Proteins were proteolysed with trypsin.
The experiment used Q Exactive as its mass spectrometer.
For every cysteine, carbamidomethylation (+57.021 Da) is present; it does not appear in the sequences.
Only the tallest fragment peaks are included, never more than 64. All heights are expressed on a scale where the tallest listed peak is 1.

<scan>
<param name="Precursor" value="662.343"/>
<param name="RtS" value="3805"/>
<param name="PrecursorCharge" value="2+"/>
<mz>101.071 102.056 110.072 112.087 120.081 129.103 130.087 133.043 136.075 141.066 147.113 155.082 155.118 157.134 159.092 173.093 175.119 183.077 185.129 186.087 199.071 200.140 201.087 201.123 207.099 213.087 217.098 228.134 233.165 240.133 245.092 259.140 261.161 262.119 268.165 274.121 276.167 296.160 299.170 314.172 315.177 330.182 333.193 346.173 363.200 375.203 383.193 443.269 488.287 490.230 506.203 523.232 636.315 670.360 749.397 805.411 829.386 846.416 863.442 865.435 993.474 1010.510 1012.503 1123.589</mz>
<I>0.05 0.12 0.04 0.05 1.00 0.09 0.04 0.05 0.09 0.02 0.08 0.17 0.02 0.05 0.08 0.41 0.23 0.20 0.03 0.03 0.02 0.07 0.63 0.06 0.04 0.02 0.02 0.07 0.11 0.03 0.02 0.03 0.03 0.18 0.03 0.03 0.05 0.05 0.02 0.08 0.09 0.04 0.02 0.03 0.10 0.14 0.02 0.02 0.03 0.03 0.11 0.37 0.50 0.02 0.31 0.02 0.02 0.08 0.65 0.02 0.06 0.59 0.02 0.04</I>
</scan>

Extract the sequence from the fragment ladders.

The neutral mass of the precursor (m/z 662.343, 2+) is 1322.671 Da.

y series, C-terminal residue first, counted from water plus a proton (19.018):
y1 175.119: +156.101 = R
y2 276.167: +101.048 = T
y3 363.200: +87.033 = S
y4 523.232: +160.032 = C(+57.02)
y5 636.315: +113.083 = L/I
y6 749.397: +113.082 = L/I
y7 863.442: +114.045 = N
y8 1010.510: +147.068 = F
y9 1123.589: +113.079 = L/I
Remaining mass between the last y ion and MH+: 200.09 = maybe A + E; order not shown

Take a proton (1.007) as the start and read the b series from the N-terminus:
b2 201.087: +200.080 = maybe A + E; order not shown
b3 314.172: +113.085 = L/I

The steps fix {200.080}LFNLLCSTR, where a mass stands for residues that they leave open. I and L are not distinguished.

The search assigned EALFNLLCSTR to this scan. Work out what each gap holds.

Gap 200.080 -> EA (200.080)
Total: 1322.665 Da calculated, 1322.671 Da from the precursor.

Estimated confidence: 0.99
Ions assigned: y1 (175.119) | y2 (276.167) | y3 (363.200) | y4 (523.232) | y5 (636.315) | y6 (749.397) | y6²⁺ (375.203) | y7 (863.442) | y8 (1010.510) | y9 (1123.589) | b2 (201.087) | b3 (314.172) | y2-NH3 (259.140) | y3-NH3 (346.173) | y4-NH3 (506.203) | y7-NH3 (846.416) | b2-H2O (183.077) | b3-H2O (296.160) | b6-H2O (670.360) | a1 (102.056) | a2 (173.093) | int AL-CO (157.134) | int AL (185.129) | int NL-CO (200.140) | int NL (228.134) | int LF-CO (233.165) | int LF (261.161) | int FN (262.119) | int LC (274.121) | int LFNL (488.287) | immonium R-NH3 (112.087) | immonium F (120.081) | immonium C(cam) (133.043)